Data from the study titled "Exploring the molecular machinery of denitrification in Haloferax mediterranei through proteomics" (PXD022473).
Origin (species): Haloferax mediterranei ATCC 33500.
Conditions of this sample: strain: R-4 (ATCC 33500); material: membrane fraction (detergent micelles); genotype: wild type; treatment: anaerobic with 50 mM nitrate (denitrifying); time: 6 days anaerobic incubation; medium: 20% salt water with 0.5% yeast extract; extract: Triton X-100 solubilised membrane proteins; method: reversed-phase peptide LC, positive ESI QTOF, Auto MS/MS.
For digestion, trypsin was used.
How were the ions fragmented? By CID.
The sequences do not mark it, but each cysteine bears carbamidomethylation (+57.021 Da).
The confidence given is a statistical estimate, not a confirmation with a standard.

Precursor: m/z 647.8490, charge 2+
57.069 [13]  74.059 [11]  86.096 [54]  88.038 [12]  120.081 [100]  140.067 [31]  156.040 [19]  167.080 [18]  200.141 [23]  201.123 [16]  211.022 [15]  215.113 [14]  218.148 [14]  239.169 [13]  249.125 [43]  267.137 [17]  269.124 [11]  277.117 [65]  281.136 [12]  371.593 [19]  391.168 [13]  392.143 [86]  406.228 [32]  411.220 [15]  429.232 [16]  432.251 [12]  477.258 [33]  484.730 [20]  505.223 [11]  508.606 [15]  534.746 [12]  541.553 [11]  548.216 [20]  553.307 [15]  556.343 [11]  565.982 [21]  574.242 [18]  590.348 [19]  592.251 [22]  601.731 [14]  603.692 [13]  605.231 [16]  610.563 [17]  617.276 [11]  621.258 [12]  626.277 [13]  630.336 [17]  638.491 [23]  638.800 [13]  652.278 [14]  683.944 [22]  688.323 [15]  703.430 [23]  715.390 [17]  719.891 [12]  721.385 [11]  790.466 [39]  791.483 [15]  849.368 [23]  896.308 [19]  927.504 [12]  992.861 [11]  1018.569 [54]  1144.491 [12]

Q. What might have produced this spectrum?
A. FEDLSILASTAK
Confidence in the match: 99%

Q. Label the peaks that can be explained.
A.
imm. T	74.059
imm. L/I	86.096
imm. D	88.038
imm. F	120.081
y(2)-NH3	201.123
y(2)	218.148
a(2)	249.125
b(2)	277.117
b(3)	392.143
y(4)	406.228
internal-DLSI	429.232
y(5)	477.258
b(4)	505.223
b(5)-H2O	574.242
y(6)	590.348
b(5)	592.251
y(7)	703.430
y(8)	790.466
y(10)	1018.569

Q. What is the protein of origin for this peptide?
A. FAD-dependent oxidoreductase (fixC, I3R5U2), residues 394 to 405.

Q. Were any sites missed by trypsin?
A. Missed cleavages: none.